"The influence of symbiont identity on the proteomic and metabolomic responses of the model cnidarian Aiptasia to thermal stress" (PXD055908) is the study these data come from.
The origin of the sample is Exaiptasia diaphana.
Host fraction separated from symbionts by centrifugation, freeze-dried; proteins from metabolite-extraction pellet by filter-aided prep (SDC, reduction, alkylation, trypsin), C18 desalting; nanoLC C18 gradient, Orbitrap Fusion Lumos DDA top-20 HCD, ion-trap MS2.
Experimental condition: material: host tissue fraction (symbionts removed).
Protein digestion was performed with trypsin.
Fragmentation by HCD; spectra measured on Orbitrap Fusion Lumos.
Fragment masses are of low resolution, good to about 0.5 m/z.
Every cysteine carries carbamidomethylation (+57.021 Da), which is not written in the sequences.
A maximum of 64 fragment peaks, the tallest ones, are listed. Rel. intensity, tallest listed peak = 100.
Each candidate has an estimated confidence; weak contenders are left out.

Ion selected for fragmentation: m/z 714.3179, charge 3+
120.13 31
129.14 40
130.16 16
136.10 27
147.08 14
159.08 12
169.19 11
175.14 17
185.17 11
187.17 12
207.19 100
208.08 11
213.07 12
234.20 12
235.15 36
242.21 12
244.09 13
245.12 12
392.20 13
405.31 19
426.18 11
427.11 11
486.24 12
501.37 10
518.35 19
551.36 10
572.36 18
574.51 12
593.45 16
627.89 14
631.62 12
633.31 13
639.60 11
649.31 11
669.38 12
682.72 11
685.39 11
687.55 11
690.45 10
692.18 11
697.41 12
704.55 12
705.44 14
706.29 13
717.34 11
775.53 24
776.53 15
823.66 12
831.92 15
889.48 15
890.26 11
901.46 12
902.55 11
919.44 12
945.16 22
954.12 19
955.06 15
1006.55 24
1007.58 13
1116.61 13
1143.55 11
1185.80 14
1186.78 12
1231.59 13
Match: SFEDLYNEHSTNADLGNSK
Estimated confidence: 0.99
Lower-ranked matches: none found
Molecular formula: C90H133N25O36
Theoretical neutral mass: 2139.9345 Da
Mass error: -1.2 ppm
Share of listed intensity explained: 45%
Taxon: Exaiptasia diaphana
Order taken from the database: S1-F2, Y6-E8, T11-A13, G16-N17
Marked peaks: 120.13: imm F; 129.14: y1-H2O; 136.10: imm Y; 147.08: y1; 207.19: a2; 234.20: y2; 235.15: b2; 405.31: y4; 518.35: y5; 572.36: y11++; 633.31: y6; 775.53: y14++; 831.92: y15++; 889.48: y16++; 919.44: y9; 954.12: y17++; 1006.55: y10; 1007.58: y10 isotope; 1143.55: y11